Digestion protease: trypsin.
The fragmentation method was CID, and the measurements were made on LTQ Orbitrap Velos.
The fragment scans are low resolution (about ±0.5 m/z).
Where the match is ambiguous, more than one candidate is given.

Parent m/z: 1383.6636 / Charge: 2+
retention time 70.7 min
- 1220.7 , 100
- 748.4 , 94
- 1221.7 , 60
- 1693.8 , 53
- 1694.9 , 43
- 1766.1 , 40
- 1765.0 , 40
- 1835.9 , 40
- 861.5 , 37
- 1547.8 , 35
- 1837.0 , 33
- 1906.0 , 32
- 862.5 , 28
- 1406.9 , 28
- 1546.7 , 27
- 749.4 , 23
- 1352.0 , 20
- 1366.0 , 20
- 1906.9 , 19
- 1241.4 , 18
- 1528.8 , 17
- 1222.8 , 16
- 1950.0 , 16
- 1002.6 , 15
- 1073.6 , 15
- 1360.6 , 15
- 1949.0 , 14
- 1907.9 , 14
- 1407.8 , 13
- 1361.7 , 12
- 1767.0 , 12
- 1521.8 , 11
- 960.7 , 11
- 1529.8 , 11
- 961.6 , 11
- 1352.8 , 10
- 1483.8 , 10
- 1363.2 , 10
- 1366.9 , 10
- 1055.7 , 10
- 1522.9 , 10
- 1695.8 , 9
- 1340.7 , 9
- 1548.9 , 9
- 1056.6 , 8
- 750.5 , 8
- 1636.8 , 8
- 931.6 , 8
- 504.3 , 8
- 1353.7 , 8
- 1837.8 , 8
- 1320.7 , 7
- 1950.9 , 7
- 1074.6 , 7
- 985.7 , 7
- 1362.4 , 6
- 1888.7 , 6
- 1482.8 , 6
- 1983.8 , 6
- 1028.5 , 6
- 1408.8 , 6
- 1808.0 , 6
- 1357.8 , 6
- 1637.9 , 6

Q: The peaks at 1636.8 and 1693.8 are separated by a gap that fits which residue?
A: For a gap of 57.0, the match is glycine (G), with residue mass 57.0.

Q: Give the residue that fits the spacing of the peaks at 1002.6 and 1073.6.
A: The gap comes to 71.0. The residue that fits is alanine (A), residue mass 71.0.

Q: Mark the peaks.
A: 504.3 -> y(5), 748.4 -> y(7), 861.5 -> y(8), 960.7 -> y(9), 1220.7 -> y(11), 1406.9 -> y(13), 1521.8 -> y(14), 1636.8 -> y(15), 1693.8 -> y(16), 1765.0 -> y(17), 1835.9 -> y(18), 1949.0 -> y(19), 1241.4 -> y(24)(2+), 931.6 -> b(9), 1002.6 -> b(10), 1073.6 -> b(11), 1360.6 -> b(14), 1546.7 -> b(16), 1906.0 -> b(19), 985.7 -> b(10)-17, 1055.7 -> b(11)-18, 1528.8 -> b(16)-18, 749.4 -> y(7) iso1, 1074.6 -> b(11) iso1, 1221.7 -> y(11) iso1, 1361.7 -> b(14) iso1, 1407.8 -> y(13) iso1, 1522.9 -> y(14) iso1, 1529.8 -> b(16)-18 iso1, 1637.9 -> y(15) iso1, 1694.9 -> y(16) iso1, 1766.1 -> y(17) iso1, 1837.0 -> y(18) iso1, 1906.9 -> b(19) iso1, 1950.0 -> y(19) iso1

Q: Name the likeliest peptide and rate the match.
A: GVESQGM(ox)ILAAGDDGEPYVLPFTQGAK (firm, 99%)

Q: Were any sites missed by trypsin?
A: No.

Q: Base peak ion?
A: The ion observed at m/z 1220.7 is y(11). It represents the last 11 residues (PYVLPFTQGAK), charge 1+.